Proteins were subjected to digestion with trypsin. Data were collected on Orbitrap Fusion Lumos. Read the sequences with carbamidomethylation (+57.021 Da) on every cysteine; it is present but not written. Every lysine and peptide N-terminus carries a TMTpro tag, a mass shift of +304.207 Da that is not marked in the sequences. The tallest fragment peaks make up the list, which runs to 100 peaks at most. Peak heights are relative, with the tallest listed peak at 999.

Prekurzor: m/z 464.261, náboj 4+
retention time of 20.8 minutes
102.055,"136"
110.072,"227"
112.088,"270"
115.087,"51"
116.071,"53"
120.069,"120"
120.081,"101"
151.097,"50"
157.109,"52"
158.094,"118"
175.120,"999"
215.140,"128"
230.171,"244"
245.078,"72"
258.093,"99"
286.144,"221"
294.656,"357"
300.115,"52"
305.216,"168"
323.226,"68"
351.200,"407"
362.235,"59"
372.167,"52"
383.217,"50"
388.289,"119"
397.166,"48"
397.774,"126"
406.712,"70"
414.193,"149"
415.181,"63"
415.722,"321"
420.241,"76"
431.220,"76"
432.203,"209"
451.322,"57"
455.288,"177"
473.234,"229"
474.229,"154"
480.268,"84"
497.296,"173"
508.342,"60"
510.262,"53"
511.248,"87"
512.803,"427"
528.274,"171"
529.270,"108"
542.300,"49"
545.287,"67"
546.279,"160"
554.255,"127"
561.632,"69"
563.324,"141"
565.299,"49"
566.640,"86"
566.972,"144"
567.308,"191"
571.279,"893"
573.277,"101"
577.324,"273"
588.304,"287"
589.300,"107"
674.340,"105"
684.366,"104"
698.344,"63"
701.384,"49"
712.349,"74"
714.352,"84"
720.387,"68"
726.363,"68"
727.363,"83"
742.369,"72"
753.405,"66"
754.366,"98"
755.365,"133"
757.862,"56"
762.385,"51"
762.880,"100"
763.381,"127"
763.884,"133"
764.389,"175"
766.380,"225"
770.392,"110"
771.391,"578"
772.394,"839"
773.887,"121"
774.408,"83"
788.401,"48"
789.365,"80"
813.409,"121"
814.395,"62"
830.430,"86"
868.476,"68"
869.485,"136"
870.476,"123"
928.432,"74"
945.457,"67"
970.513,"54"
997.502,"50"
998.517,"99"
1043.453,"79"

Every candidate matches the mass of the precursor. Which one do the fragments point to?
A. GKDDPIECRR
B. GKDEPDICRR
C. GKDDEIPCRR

C, peptide GKDDEIPCRR.

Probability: 99%
Ion assignments: 175.120 y(1); 588.304 y(4); 294.656 y(4)++; 701.384 y(5); 351.200 y(5)++; 830.430 y(6); 415.722 y(6)++; 945.457 y(7); 473.234 y(7)++; 362.235 b(1); 397.774 b(2)++; 455.288 b(3)++; 512.803 b(4)++; 577.324 b(5)++; 157.109 y(1)-H2O; 158.094 y(1)-NH3; 474.229 y(3)-NH3; 571.279 y(4)-NH3; 286.144 y(4)-NH3++; 684.366 y(5)-NH3; 813.409 y(6)-NH3; 406.712 y(6)-H2O++; 928.432 y(7)-NH3; 1043.453 y(8)-NH3; 753.405 b(8)-H2O++; 414.193 internal PCR; 102.055 imm. E; 112.088 imm. R-NH3; 305.216 tag ion